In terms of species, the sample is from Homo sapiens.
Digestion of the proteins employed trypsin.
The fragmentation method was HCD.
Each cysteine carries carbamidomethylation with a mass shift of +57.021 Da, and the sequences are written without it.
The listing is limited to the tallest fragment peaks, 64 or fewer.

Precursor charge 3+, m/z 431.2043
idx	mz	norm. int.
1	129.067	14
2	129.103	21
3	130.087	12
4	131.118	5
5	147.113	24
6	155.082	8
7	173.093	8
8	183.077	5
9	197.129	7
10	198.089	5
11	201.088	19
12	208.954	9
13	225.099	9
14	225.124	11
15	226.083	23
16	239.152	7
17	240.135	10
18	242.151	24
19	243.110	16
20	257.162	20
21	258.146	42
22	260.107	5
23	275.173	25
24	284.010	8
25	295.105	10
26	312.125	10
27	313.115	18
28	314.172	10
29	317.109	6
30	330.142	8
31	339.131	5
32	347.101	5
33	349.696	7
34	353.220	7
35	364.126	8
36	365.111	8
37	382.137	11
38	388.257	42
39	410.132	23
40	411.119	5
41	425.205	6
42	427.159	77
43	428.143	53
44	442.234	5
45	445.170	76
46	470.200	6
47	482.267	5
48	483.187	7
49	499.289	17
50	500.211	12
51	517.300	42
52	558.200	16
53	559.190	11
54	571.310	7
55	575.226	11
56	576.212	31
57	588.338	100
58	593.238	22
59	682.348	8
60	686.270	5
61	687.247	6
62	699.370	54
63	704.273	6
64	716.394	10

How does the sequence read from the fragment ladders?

Since the precursor at m/z 431.2043 has charge 3+, its neutral mass is 1290.591 Da.

For the y series, read from the C-terminus and start from water plus a proton (19.018):
y1 147.113: +128.095 = K
y2 275.173: +128.060 = Q
y3 388.257: +113.084 = L/I
y4 517.300: +129.043 = E
y5 588.338: +71.038 = A
y6 716.394: +128.056 = Q
MH+ exceeds the last y ion by 575.20, corresponding to residues left unassigned

b-ion ladder, read starting at the N-terminus, from a single proton (1.007):
b2 243.110: +242.103 = possibly N + Q (order not shown)
b3 330.142: +87.032 = S
b4 445.170: +115.028 = D
b5 576.212: +131.042 = M
b6 704.273: +128.061 = Q

Putting the steps together: {242.103}SDMQAELQK. This is not a full sequence. Mass does not tell L from I, so L stands for either.

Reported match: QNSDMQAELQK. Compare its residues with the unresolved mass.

Gap 242.103 -> QN (242.102)
Calculated mass 1290.587 Da; observed 1290.591 Da.

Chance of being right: 0.99
Assigned peaks:
129.103,y1-H2O
130.087,y1-NH3
147.113,y1
173.093,internal-AE-CO
183.077,internal-AE-H2O
201.088,internal-AE
225.099,b2-H2O
226.083,b2-NH3
242.151,internal-LQ
243.110,b2
257.162,y2-H2O
258.146,y2-NH3
260.107,internal-MQ
275.173,y2
313.115,b3-NH3
314.172,internal-AEL
317.109,internal-NSD
330.142,b3
349.696,y6-H2O²⁺
388.257,y3
425.205,precursor-H2O³⁺
427.159,b4-H2O
428.143,b4-NH3
442.234,internal-QAEL
445.170,b4
499.289,y4-H2O
517.300,y4
558.200,b5-H2O
571.310,y5-NH3
576.212,b5
588.338,y5
687.247,b6-NH3
699.370,y6-NH3
704.273,b6
716.394,y6